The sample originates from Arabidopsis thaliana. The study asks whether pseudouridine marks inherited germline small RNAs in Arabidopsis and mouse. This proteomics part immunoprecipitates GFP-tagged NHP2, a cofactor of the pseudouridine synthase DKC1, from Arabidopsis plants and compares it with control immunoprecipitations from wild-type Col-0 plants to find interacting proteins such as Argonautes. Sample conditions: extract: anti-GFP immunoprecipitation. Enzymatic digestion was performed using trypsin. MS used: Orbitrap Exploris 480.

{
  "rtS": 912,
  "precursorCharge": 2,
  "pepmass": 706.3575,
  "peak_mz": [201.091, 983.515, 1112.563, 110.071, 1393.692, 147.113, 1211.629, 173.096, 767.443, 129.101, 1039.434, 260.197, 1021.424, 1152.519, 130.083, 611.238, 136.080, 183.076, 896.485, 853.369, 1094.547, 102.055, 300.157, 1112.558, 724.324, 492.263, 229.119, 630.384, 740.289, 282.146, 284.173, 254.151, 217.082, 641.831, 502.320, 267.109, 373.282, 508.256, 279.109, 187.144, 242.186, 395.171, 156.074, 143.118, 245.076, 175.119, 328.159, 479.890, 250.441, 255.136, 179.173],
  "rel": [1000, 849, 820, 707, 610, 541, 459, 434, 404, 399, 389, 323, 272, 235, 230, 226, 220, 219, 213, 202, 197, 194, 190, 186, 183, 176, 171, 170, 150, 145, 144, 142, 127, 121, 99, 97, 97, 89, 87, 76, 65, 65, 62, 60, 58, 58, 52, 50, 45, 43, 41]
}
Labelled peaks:
- y1+ +K, 147.113
- y2+ +L, 260.197
- y3+ +I, 373.282
- y4+ +E, 502.320
- y5+ +Q, 630.384
- y6+ +H, 767.443
- y7+ +E, 896.485
- y8+ +S, 983.515
- y8++, 492.263
- y9+ +E, 1112.558
- y10+ +V, 1211.629
- y11++ +A, 641.831
- b2+ +EA, 201.091
- b3+ +V, 300.157
- b9+, 1039.434
- b10+ +I, 1152.519
- y1-H2O+, 129.101
- y2-H2O+, 242.186
- y9-H2O+, 1094.547
- b2-H2O+, 183.076
- b3-H2O+, 282.146
- b9-H2O+, 1021.424
- a1+, 102.055
- internal-ES, 217.082
- internal-VE, 229.119
- internal-EH, 267.109
- internal-EHQ, 395.171
- internal-HQEI, 508.256
- imm(H), 110.071
What it could be: {"EAVESEHQEILK": "very high, 99%"}
Mods: none
Molecular formula: C60H98N16O23
Theoretical neutral mass: 1410.6991 Da
Mass error: +1.0 ppm
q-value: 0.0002
Order not fixed by the main ion series: none